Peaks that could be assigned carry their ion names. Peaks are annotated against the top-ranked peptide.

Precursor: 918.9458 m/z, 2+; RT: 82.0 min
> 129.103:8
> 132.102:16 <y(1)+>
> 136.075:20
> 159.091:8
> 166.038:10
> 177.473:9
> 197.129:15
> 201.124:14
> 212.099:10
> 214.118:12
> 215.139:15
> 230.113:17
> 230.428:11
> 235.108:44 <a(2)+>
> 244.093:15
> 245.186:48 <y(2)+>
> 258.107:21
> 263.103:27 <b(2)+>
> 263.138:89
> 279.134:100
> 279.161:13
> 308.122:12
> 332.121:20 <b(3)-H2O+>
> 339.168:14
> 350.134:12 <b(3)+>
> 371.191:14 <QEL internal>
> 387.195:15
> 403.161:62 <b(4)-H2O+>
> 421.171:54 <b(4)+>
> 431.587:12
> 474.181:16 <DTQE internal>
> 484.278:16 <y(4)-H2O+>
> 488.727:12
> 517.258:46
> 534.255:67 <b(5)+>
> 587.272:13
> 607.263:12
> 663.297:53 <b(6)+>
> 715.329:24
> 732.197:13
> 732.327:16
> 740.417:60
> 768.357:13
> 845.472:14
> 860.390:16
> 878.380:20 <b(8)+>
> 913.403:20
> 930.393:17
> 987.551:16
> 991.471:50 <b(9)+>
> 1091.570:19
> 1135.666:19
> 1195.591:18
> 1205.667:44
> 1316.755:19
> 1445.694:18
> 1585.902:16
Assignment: DFSALESQLQDTQELL 99%
Calculated mass: 1835.8789 Da
Precursor mass error: -1.0 ppm
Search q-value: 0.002
Protein match: Myosin-9 (MYH9, P35579)
Position in protein: 1302-1317
Species: Homo sapiens
Precursor neutral mass: 1835.877 Da
Residues whose order the peaks leave open: D1-F2, S7-Q8, Q10-E14

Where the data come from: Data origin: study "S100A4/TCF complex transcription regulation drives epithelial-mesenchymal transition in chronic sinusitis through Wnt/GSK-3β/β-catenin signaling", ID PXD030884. In terms of species, the sample is from Homo sapiens. Label-free proteomic comparison of nasal mucosal tissue from patients with chronic rhinosinusitis and matched non-CRS control subjects, to find differentially expressed proteins linked to epithelial-mesenchymal transition. Only one CRS patient run is present in this deposit. Experimental condition: material: nasal mucosa tissue; clinical group: chronic rhinosinusitis. Cleaved with trypsin. Acquired on Q Exactive HF with HCD.